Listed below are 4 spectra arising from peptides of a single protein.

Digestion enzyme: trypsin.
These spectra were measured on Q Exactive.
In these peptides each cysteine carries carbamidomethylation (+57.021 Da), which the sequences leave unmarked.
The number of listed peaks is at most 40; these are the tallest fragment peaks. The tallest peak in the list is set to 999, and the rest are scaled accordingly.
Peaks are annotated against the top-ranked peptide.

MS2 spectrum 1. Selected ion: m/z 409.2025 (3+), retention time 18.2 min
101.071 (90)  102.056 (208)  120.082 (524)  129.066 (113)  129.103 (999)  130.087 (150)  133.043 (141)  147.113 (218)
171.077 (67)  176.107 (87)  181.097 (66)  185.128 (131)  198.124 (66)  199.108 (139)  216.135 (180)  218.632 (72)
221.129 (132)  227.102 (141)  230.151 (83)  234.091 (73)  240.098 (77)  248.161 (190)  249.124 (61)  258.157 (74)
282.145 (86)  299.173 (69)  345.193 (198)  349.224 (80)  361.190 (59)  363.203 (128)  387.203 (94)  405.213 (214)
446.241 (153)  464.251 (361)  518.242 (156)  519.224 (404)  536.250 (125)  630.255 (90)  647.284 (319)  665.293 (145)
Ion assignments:
147.113,y1+
248.161,y2+
536.250,y4+
665.293,y5+
216.135,b2+
363.203,b3+
464.251,b4+
129.103,y1-H2O+
130.087,y1-NH3+
230.151,y2-H2O+
518.242,y4-H2O+
519.224,y4-NH3+
647.284,y5-H2O+
198.124,b2-H2O+
199.108,b2-NH3+
345.193,b3-H2O+
446.241,b4-H2O+
221.129,int FT-CO
227.102,int PE
249.124,int FT
101.071,imm(Q)
102.056,imm(E)
120.082,imm(F)
133.043,imm(C(cam))
Top candidate: SKFTPEQCTK, probability 0.99

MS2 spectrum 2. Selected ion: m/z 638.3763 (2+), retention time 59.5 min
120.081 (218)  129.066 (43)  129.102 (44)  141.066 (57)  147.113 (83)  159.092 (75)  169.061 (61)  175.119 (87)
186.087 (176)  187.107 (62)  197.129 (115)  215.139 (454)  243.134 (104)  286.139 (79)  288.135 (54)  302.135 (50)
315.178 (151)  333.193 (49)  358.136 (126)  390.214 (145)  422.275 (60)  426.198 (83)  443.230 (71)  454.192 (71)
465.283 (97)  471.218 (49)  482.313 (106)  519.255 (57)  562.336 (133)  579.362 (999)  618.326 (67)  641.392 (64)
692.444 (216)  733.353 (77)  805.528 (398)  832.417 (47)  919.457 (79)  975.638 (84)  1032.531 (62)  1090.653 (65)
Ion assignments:
175.119,y1+
482.313,y4+
579.362,y5+
692.444,y6+
805.528,y7+
975.638,y9+
1090.653,y10+
186.087,b2+
358.136,b4+
471.218,b5+
465.283,y4-NH3+
562.336,y5-NH3+
169.061,b2-NH3+
454.192,b5-NH3+
286.139,int DGI
Top candidate: NADGILIPPPLR, probability 0.99
Likely interfering peptide: EILSVDVEGWK (2+, m/z 637.84): y1+ 147.113, b2+ 243.134, y2+ 333.193, y3+ 390.214, y4+ 519.255, y5+ 618.326, y6+ 733.353, y7+ 832.417, y8+ 919.457, y9+ 1032.531

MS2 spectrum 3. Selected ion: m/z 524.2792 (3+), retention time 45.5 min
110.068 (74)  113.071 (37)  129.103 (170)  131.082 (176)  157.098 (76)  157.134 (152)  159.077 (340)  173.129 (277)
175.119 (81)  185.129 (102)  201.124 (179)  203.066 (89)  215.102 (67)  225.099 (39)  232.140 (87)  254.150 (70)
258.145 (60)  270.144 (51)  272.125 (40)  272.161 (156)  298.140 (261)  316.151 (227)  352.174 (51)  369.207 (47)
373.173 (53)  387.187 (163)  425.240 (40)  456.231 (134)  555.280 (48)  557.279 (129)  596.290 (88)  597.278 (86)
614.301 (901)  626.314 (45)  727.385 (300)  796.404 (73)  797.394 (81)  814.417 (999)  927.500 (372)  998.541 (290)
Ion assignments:
175.119,y1+
232.140,y2+
456.231,y4+
557.279,y5+
614.301,y6+
727.385,y7+
814.417,y8+
927.500,y9+
998.541,y10+
159.077,b2+
258.145,b3+
373.173,b4+
352.174,y3-NH3+
596.290,y6-H2O+
597.278,y6-NH3+
796.404,y8-H2O+
797.394,y8-NH3+
555.280,b6-H2O+
626.314,b7-H2O+
131.082,a2+
129.103,int GV-CO
157.098,int GV
157.134,int LA-CO
173.129,int SL-CO
185.129,int LA
201.124,int SL
203.066,int DS
215.102,int VD
225.099,int SH
254.150,int SLA-H2O
272.125,int GVD
272.161,int SLA
298.140,int DSL-H2O
316.151,int DSL
387.187,int DSLA
Top candidate: TGVDSLAISIGTSHGR, probability 0.99

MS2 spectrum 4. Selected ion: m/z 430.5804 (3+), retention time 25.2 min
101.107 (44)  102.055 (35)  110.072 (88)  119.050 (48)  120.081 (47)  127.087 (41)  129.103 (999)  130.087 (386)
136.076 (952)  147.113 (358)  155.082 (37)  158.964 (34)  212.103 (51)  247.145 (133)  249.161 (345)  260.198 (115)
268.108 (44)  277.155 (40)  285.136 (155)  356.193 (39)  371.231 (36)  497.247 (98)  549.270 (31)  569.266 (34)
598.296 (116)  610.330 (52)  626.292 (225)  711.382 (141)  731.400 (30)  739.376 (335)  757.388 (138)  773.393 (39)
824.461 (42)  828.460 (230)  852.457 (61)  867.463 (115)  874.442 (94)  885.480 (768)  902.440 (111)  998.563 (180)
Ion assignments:
147.113,y1+
260.198,y2+
731.400,y6+
828.460,y7+
885.480,y8+
998.563,y9+
129.103,y1-H2O+
130.087,y1-NH3+
371.231,y3-H2O+
867.463,y8-H2O+
101.107,a1+
127.087,int GP-CO
155.082,int GP
249.161,int YL-CO
277.155,int YL
569.266,int PARDE
102.055,imm(E)
136.076,imm(Y)
Top candidate: KYLGPARDELK, probability 0.99

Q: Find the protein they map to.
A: Class II fructose-1,6-bisphosphate aldolase (fba, A0A0B7GVL6, Treponema phagedenis).

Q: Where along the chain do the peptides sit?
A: TGVDSLAISIGTSHGR (178-193), SKFTPEQCTK (194-203), NADGILIPPPLR (204-215), KYLGPARDELK (305-315).

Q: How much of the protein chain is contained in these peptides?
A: Coverage = 49/332 residues = 15%.